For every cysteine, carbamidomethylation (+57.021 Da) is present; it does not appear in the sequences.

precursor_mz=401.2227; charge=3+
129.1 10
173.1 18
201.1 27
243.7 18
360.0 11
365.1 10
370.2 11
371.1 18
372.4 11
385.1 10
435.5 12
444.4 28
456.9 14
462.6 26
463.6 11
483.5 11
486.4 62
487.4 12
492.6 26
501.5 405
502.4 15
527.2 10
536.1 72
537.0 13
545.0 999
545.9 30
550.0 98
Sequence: ISNEGSKPTIR (0.98)
Molecular formula: C50H88N16O18 | Calculated monoisotopic mass: 1200.6463 Da | Matched intensity: 81% | Backbone bonds with an ion: 3 of 10 | Source protein: Putative protease AXL1 (AXL1, P40851) | Protein positions: 836-846
Peak identities: 486.4 (y4); 545.0 (y10^2); 201.1 (b2); 492.6 (y9-H2O^2); 536.1 (y10-H2O^2); 501.5 (y9^2 or b5); 487.4 (y4 iso1)

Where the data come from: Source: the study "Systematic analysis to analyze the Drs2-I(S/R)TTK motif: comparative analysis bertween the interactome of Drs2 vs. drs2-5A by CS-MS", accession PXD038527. The analysed material came from Saccharomyces cerevisiae. The sample: material: cells; treatment: DSSO crosslinking 2.5 mM; extract: GFP-Trap pull-down. Proteolysis was carried out with trypsin. The instrument in this experiment was LTQ Orbitrap Velos; ions were fragmented by CID. Fragment masses are of low resolution, good to about 0.5 m/z.